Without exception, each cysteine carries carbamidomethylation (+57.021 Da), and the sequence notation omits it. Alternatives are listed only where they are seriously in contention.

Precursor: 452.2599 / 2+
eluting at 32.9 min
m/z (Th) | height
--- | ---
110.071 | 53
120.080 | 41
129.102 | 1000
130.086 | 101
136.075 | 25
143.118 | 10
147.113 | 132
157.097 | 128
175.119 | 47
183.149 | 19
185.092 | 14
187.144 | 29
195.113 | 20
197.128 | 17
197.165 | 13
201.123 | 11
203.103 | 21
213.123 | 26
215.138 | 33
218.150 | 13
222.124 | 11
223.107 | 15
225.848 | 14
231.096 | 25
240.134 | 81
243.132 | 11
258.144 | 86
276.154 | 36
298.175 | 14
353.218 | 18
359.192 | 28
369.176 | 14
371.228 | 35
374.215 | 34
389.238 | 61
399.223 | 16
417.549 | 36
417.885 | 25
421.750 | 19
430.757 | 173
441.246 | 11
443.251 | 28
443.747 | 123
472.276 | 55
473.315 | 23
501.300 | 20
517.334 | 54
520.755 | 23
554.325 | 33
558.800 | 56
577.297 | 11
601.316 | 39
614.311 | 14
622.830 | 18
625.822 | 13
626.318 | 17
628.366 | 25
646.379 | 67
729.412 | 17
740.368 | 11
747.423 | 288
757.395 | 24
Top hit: (+43.01)-ITEKLEK, 0.85; or something else, 0.15
Molecular formula: C39H70N10O14; Precursor error: -2.3 ppm; Backbone bonds with an ion: 6 of 6; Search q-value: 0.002; From protein: SWI/SNF-related matrix-associated actin-dependent regulator of chromatin subfamily A member 4 (SMARCA4, P51532); Location: 452-458; Measured neutral mass: 902.505 Da
Fragment ions:
mz,ion
147.11,y1
276.15,y2
389.24,y3
517.33,y4
646.38,y5
747.42,y6
374.22,y6^2
157.10,b1
258.14,b2
628.37,b5
130.09,y1-17
371.23,y3-18
729.41,y6-18
240.13,b2-18
369.18,b3-18
129.10,a1
359.19,a3
443.25,prec-18^2
443.75,prec-17^2
203.10,int. TE-28
215.14,int. LE-28
231.10,int. TE
243.13,int. LE
472.28,int. TEKL

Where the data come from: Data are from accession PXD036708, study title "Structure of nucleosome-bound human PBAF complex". Taxon: Homo sapiens. Sample conditions: strain: Expi293F; material: purified recombinant PBAF complex bound to acetylated nucleosome; treatment: DSS cross-linking with ADP-BeF3. Digest: trypsin. Recorded with HCD fragmentation (instrument: Q Exactive).